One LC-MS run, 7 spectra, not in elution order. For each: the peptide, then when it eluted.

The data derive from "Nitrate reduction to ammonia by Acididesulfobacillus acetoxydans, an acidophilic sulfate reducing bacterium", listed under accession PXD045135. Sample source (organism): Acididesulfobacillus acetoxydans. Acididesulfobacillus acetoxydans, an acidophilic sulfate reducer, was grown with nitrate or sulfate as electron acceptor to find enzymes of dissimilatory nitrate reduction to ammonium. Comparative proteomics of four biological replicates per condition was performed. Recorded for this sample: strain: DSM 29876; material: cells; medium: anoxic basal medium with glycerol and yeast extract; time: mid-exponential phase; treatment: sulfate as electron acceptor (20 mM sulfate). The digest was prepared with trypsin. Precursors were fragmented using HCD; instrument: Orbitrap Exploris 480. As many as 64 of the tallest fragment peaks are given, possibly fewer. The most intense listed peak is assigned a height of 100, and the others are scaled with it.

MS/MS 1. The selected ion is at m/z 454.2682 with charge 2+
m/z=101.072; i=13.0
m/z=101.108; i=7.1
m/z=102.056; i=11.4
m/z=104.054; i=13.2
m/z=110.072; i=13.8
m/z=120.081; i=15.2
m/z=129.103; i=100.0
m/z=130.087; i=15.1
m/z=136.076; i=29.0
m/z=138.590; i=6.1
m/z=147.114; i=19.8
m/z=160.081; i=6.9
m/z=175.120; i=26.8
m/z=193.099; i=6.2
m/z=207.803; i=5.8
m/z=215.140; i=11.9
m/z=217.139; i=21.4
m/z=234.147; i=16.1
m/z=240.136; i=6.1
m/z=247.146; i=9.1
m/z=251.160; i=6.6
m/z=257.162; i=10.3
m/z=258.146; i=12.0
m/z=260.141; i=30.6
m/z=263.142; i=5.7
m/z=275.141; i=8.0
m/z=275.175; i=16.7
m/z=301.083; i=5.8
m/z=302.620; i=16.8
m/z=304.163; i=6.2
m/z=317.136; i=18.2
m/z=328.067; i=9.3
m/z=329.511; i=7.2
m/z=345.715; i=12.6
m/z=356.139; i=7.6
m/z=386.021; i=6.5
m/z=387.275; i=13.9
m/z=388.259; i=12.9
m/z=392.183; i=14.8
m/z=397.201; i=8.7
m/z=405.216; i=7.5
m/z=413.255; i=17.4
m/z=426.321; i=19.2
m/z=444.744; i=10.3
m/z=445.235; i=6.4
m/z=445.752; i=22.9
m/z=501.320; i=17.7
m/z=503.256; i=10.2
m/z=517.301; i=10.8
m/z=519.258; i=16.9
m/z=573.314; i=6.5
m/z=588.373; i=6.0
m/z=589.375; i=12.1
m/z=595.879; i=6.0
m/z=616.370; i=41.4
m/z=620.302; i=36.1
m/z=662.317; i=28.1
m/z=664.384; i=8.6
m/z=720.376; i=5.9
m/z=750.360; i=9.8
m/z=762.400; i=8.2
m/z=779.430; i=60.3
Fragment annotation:
* 101.072 = immonium Q
* 101.108 = a1
* 102.056 = immonium E
* 129.103 = y1-H2O
* 130.087 = y1-NH3
* 136.076 = immonium Y
* 147.114 = y1
* 257.162 = y2-H2O
* 258.146 = y2-NH3
* 275.141 = b2-NH3
* 275.175 = y2
* 388.259 = y3
* 392.183 = int(YVE)
* 445.752 = prec-NH3²⁺
* 503.256 = b4-NH3
* 517.301 = y4
* 616.370 = y5
* 762.400 = y6-NH3
* 779.430 = y6
Top hit: KYVEIQK 99%
Recorded at 6.9 min

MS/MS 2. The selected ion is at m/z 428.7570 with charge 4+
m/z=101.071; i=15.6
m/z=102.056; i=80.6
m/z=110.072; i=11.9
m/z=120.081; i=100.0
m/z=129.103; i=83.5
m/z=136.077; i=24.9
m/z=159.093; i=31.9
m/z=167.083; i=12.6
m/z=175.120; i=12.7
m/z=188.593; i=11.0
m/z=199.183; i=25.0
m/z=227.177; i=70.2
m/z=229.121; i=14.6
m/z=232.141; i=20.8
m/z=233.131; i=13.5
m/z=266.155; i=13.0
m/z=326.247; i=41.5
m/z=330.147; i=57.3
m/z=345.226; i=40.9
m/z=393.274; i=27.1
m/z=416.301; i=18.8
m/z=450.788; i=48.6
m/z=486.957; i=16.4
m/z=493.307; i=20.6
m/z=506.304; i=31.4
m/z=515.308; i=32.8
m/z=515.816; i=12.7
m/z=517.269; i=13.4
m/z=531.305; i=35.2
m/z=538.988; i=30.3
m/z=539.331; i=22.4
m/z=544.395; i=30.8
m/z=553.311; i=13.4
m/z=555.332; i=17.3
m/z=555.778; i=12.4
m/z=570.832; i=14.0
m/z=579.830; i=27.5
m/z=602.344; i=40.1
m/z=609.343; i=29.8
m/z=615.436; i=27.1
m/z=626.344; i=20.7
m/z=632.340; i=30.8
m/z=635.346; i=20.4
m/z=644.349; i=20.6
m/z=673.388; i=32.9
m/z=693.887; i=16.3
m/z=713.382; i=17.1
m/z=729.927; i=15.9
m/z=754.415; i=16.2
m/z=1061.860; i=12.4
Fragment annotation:
* 102.056 = immonium E
* 129.103 = y1-H2O
* 199.183 = a2
* 227.177 = b2
* 326.247 = b3
* 393.274 = y7²⁺
* 416.301 = y3
* 450.788 = y8²⁺
* 506.304 = y9-H2O²⁺
* 515.308 = y9²⁺
* 544.395 = y4
* 570.832 = y10-H2O²⁺
* 579.830 = y10²⁺
* 615.436 = y5
* 635.346 = y11-H2O²⁺
* 644.349 = y11²⁺
* 693.887 = y12²⁺
Top hit: LLVVEEEDGLAKLRK 99%
Recorded at 23.9 min

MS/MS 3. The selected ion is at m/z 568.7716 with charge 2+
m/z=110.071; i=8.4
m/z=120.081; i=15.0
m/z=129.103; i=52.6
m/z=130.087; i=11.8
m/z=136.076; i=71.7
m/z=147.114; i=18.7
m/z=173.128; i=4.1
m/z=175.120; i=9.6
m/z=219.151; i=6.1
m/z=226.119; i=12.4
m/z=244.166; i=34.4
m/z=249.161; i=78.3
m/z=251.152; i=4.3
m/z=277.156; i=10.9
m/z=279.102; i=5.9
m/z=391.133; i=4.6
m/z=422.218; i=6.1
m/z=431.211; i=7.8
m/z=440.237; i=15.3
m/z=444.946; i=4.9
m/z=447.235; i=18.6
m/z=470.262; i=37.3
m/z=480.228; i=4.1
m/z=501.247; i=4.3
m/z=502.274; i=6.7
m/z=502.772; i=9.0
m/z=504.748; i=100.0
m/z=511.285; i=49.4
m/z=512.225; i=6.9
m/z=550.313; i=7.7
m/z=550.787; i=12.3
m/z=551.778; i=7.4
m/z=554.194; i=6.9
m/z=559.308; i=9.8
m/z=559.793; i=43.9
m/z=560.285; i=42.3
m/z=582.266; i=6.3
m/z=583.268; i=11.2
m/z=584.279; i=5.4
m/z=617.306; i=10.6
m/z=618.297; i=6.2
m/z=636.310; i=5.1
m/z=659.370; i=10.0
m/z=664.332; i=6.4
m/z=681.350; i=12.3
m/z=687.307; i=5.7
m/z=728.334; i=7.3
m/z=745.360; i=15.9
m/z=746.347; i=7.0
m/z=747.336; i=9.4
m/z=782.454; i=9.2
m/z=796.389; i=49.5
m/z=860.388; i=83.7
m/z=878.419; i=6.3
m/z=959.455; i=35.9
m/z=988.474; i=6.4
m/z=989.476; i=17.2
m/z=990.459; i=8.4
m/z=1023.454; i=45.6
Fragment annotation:
* 129.103 = y1-H2O
* 130.087 = y1-NH3
* 136.076 = immonium Y
* 147.114 = y1
* 244.166 = y2
* 249.161 = a2
* 277.156 = b2
* 391.133 = int(DQM[Oxidation])
* 470.262 = y4
* 480.228 = y8-CH4SO²⁺
* 512.225 = y8²⁺
* 554.194 = int(YDQM[Oxidation])
* 617.306 = y5
* 728.334 = y6-NH3
* 745.360 = y6
* 796.389 = y7-CH4SO
* 860.388 = y7
* 959.455 = y8-CH4SO
* 1023.454 = y8
Top hit: IYDQM[Oxidation]PEPK 99%
Recorded at 8.7 min

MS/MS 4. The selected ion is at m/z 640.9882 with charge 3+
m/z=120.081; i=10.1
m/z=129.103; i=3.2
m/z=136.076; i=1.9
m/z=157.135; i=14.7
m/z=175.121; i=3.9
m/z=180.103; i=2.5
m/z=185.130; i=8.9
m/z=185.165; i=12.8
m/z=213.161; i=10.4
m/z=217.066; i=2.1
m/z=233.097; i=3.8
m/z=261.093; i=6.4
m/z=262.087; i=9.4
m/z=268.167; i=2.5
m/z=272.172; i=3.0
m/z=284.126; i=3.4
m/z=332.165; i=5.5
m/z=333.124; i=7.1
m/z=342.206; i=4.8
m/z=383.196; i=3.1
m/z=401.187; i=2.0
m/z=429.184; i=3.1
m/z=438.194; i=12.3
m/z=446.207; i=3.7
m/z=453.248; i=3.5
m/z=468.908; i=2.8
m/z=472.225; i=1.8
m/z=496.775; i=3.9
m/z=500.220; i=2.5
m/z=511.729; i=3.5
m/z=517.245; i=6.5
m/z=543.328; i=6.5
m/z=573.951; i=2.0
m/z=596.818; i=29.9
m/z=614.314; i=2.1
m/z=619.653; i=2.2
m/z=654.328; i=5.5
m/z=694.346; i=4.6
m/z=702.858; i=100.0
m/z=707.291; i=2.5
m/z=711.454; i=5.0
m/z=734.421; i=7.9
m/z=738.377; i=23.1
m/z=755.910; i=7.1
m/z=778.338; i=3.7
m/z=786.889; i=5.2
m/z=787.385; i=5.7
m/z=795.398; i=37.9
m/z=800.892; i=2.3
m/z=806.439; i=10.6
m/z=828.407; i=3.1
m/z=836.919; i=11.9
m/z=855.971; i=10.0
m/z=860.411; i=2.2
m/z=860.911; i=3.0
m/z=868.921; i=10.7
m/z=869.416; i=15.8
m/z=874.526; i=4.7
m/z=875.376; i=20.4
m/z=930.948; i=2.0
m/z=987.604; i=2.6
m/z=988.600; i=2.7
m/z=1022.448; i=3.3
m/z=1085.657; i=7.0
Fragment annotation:
* 120.081 = immonium F
* 157.135 = a2
* 175.121 = y1
* 185.130 = b2
* 262.087 = int(M[Oxidation]N)
* 268.167 = b3-CH4SO
* 272.172 = y2
* 284.126 = int(APD)
* 332.165 = b3
* 333.124 = int(M[Oxidation]NA)
* 429.184 = b4-NH3
* 446.207 = b4
* 453.248 = b5-CH4SO
* 496.775 = y8²⁺
* 500.220 = b5-NH3
* 517.245 = b5
* 596.818 = y10²⁺
* 619.653 = prec-CH4SO³⁺
* 654.328 = y11²⁺
* 694.346 = y12-NH3²⁺
* 702.858 = y12²⁺
* 738.377 = y13²⁺
* 786.889 = y14-NH3²⁺
* 787.385 = y14-NH3²⁺+i
* 795.398 = y14²⁺
* 836.919 = y15-CH4SO²⁺
* 860.411 = y15-NH3²⁺
* 860.911 = y15-NH3²⁺+i
* 868.921 = y15²⁺
* 869.416 = y15²⁺+i
Top hit: ALM[Oxidation]NAPDAENGFFRVPR 99%
Recorded at 25.6 min

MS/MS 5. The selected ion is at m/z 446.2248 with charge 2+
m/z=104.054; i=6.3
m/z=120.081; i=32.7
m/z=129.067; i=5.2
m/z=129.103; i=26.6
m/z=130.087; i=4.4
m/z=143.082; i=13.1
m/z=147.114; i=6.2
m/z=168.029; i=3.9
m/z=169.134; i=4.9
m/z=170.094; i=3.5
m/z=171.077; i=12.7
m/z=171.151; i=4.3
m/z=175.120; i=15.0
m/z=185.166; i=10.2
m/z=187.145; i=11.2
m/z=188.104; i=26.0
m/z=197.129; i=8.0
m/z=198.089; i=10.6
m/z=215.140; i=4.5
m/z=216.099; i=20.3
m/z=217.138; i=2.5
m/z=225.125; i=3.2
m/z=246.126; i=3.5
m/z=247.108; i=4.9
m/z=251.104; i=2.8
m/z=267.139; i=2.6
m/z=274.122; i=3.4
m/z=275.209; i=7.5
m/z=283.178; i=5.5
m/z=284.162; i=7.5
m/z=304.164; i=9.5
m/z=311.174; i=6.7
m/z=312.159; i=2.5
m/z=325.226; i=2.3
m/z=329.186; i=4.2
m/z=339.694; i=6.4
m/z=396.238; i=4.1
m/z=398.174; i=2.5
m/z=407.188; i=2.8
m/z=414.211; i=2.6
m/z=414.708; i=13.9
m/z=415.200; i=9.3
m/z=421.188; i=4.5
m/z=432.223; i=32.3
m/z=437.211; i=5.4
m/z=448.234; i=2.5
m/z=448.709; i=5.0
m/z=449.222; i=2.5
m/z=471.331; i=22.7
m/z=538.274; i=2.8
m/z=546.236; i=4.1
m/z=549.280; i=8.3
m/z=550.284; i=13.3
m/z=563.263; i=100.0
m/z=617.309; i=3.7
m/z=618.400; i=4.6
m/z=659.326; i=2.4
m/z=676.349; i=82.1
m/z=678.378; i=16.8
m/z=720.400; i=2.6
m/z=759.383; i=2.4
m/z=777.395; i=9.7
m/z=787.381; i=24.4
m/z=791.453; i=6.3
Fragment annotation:
* 104.054 = immonium M
* 175.120 = y1
* 187.145 = int(TL-CO)
* 188.104 = a2
* 197.129 = int(TL-H2O)
* 198.089 = b2-H2O
* 215.140 = int(TL)
* 216.099 = b2
* 304.164 = y2
* 311.174 = b3-H2O
* 312.159 = b3-NH3
* 329.186 = b3
* 414.211 = y3-H2O
* 415.200 = y3-NH3
* 432.223 = y3
* 546.236 = y4-NH3
* 563.263 = y4
* 659.326 = y5-NH3
* 676.349 = y5
* 759.383 = y6-H2O
* 777.395 = y6
Top hit: NTLMQER 99%
Recorded at 9.6 min

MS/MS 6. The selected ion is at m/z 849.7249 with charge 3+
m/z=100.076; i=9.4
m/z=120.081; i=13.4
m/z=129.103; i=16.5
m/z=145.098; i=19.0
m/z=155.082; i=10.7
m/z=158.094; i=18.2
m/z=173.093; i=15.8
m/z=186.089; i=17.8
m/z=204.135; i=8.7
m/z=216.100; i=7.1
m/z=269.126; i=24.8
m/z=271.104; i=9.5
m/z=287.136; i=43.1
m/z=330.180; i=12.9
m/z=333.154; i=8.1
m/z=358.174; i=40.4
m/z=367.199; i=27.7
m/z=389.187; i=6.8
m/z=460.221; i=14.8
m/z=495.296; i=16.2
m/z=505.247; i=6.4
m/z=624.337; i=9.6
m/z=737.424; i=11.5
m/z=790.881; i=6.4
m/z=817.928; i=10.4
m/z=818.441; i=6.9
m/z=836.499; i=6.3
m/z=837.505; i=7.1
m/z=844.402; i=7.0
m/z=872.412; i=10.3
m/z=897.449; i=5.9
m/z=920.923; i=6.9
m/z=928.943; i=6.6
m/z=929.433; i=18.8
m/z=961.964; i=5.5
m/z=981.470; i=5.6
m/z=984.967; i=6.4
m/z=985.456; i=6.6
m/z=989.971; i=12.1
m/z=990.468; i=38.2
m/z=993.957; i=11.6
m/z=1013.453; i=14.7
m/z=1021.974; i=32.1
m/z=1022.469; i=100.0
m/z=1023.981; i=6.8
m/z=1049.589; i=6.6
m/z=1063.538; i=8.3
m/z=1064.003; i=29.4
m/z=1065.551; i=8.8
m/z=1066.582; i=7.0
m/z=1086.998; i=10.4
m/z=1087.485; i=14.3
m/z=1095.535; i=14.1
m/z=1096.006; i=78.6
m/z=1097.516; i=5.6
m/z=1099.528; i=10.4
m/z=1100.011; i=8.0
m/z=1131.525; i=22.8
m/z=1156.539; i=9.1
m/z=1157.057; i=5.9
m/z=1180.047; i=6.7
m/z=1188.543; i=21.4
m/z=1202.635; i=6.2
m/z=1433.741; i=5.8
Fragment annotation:
* 120.081 = immonium F
* 129.103 = y1-H2O
* 145.098 = a2
* 155.082 = b2-H2O
* 173.093 = b2
* 204.135 = y2
* 269.126 = b3-H2O
* 287.136 = b3
* 330.180 = a4
* 358.174 = b4
* 367.199 = y3
* 495.296 = y4
* 505.247 = b5
* 624.337 = y5
* 737.424 = y6
* 836.499 = y7
* 928.943 = y15²⁺
* 989.971 = y17-CH4SO²⁺
* 1013.453 = y17-NH3²⁺
* 1021.974 = y17²⁺
* 1065.551 = y9
* 1086.998 = y18-NH3²⁺
* 1202.635 = y10
Top hit: ATNAFGENYM[Oxidation]ETHNDVLEKYGK 99%
Recorded at 21.0 min

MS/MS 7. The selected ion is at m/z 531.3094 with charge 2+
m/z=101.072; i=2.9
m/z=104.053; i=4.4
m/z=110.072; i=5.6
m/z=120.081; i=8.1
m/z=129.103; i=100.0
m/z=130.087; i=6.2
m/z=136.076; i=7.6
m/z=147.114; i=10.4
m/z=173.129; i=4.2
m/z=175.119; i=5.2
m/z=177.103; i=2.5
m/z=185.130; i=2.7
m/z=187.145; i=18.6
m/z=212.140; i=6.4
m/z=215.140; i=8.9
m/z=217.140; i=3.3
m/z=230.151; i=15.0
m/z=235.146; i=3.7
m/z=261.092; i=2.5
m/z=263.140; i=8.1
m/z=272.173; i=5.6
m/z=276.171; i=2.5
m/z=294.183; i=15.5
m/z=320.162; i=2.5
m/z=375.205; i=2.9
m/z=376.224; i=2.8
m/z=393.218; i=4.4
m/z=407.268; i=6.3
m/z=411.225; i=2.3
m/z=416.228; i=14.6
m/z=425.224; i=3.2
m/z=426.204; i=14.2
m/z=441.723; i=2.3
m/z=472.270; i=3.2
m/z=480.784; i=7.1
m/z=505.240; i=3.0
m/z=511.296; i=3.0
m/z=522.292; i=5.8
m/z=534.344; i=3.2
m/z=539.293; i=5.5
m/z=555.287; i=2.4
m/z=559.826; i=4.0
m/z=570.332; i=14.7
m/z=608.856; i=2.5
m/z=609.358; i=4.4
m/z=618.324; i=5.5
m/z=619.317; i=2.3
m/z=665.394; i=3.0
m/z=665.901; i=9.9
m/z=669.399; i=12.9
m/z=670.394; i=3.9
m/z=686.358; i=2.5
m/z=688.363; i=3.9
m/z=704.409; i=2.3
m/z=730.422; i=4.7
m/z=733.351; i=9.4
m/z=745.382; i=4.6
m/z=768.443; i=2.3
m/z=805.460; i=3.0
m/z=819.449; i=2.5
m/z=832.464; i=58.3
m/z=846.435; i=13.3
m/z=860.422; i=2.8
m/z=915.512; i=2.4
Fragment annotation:
* 120.081 = immonium F
* 129.103 = y1-H2O
* 130.087 = y1-NH3
* 136.076 = immonium Y
* 147.114 = y1
* 212.140 = b2-H2O
* 230.151 = b2
* 294.183 = y2
* 375.205 = b3-H2O
* 376.224 = int(VYL)
* 393.218 = b3
* 407.268 = y3
* 426.204 = int(YVY)
* 472.270 = y7-NH3²⁺
* 480.784 = y7²⁺
* 539.293 = int(YVYL)
* 570.332 = y4
* 669.399 = y5
* 832.464 = y6
Top hit: TKYVYLFK 99%
Another precursor seems to contribute: TLLDIDNTR (2+, m/z 530.79): y1 175.119, b2 215.140, y2 276.171, y4 505.240, y5 618.324, y6 733.351, y7 846.435
Recorded at 22.0 min